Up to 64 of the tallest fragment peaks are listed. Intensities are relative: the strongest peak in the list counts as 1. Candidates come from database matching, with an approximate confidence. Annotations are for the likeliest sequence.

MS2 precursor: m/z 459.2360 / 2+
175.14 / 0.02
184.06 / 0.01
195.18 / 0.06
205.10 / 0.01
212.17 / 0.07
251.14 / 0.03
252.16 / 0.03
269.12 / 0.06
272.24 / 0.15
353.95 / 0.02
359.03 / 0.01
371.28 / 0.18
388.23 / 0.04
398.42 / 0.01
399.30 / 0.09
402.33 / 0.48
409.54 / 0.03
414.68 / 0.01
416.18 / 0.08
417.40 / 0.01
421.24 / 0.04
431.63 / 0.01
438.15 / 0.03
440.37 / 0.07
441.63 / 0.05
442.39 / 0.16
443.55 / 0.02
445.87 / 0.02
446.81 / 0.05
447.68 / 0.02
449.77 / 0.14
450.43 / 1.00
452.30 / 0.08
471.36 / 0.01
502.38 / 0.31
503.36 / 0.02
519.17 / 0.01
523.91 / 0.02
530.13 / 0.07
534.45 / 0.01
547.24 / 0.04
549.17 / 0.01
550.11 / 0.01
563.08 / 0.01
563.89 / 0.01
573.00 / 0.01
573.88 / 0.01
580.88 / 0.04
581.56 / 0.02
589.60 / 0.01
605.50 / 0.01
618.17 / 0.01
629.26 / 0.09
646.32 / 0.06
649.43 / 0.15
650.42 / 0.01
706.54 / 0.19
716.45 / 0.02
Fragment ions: 175.14 [y1 +R] | 272.24 [y2 +P] | 371.28 [y3 +V] | 502.38 [y4 +M] | 649.43 [y5 +F] | 706.54 [y6 +G] | 402.33 [y7^2 +P] | 212.17 [b2 +NP] | 269.12 [b3 +G] | 416.18 [b4 +F] | 547.24 [b5 +M] | 646.32 [b6 +V] | 195.18 [b2-NH3] | 251.14 [b3-H2O] | 252.16 [b3-NH3] | 399.30 [b4-NH3] | 629.26 [b6-NH3] | 388.23 [a4] | 450.43 [prec-H2O^2] | 503.36 [y4 13C] | 650.42 [y5 13C]
ID: NPGFMVPR [99%]
Mods: none | Error: -1.6 ppm | Matched intensity: 74% | Bond coverage: 7 of 7 | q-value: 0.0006 | Protein: Uncharacterized protein (A0A8W8IAP3) | Protein positions: 26-33 | Order not fixed by the main ion series: none

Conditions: The sample comes from Magallana gigas. Conditions of this sample: material: gill mitochondria. Proteolysis was carried out with trypsin. Fragmentation: CID. The fragment scans are low resolution (about ±0.5 m/z).